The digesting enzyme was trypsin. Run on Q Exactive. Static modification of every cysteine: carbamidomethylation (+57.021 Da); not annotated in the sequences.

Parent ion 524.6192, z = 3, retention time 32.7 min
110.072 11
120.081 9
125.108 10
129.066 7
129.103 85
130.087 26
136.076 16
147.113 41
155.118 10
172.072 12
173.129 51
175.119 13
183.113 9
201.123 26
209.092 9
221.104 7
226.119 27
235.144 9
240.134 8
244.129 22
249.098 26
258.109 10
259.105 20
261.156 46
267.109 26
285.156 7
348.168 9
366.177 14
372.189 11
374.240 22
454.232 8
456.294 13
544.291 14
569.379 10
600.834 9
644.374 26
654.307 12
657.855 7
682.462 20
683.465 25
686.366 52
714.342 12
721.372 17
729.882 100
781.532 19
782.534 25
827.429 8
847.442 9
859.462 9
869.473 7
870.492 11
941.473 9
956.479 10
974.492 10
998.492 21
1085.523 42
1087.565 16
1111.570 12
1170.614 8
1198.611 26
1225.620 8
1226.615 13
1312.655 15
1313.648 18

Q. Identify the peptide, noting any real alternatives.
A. LSGNLLDREAELNK
Posterior probability: 99%

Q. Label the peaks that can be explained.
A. 129.103 y1-H2O, 130.087 y1-NH3, 147.113 y1, 172.072 GN internal, 173.129 a2, 183.113 b2-H2O, 201.123 b2, 240.134 b3-H2O, 244.129 y2-NH3, 259.105 SGN internal, 261.156 y2, 285.156 GNL internal, 372.189 b4, 374.240 y3, 544.291 y9^2, 600.834 y10^2, 657.855 y11^2, 686.366 y12^2, 721.372 y13-NH3^2, 729.882 y13^2, 859.462 y7, 956.479 y8-H2O, 974.492 y8, 1170.614 a11, 1198.611 b11

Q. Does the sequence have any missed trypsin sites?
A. The peptide has 1, after R8.